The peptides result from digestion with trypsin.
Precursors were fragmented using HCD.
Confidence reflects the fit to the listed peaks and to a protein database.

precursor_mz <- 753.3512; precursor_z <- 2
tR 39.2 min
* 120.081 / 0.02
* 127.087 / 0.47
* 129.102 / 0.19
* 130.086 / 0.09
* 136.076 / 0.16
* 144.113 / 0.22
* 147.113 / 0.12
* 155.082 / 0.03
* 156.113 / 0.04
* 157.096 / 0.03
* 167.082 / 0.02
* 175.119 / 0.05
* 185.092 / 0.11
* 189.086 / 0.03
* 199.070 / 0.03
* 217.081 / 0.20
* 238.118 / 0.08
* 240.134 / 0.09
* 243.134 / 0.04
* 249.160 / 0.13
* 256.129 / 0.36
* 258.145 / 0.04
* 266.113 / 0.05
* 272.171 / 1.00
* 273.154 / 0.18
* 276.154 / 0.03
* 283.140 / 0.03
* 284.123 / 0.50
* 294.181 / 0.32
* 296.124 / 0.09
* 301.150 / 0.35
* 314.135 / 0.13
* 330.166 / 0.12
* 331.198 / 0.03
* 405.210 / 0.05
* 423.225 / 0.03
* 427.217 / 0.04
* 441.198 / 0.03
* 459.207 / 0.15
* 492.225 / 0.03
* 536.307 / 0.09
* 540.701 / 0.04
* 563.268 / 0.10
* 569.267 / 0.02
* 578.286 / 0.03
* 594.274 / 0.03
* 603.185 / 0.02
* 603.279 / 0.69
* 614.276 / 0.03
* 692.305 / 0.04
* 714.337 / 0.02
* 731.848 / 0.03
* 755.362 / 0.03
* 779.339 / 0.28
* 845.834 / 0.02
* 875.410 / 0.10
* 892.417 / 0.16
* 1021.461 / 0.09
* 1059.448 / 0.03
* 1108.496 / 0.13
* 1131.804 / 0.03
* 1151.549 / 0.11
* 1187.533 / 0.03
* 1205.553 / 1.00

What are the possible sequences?
1. (carb)-KEPSEISEASEEK - 0.95

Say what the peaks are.
y1-H2O: 129.102
y1-NH3: 130.086
a1: 144.113
y1: 147.113
int PS-CO: 157.096
int PS-H2O: 167.082
int PS: 185.092
int SE-CO: 189.086
int SE-H2O: 199.070
int SE: 217.081
int EI: 243.134
y2-H2O: 258.145
a2: 273.154
y2: 276.154
b2-H2O: 283.140
b2-NH3: 284.123
int EPS-H2O: 296.124
b2: 301.150
int EPS: 314.135
int SEI: 330.166
int PSEI: 427.217
int EISE: 459.207
y4: 492.225
y5: 563.268
y11-H2O++: 594.274
y11++: 603.279
b5: 614.276
y6: 692.305
y7: 779.339
y8-NH3: 875.410
y8: 892.417
y9: 1021.461
y10: 1108.496
y11-H2O: 1187.533
y11: 1205.553

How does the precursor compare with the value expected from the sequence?
Compared with the calculated m/z (753.3519), the error amounts to -1.0 ppm.

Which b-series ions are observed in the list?
b2 and b5.

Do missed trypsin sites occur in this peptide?
1 (after K1).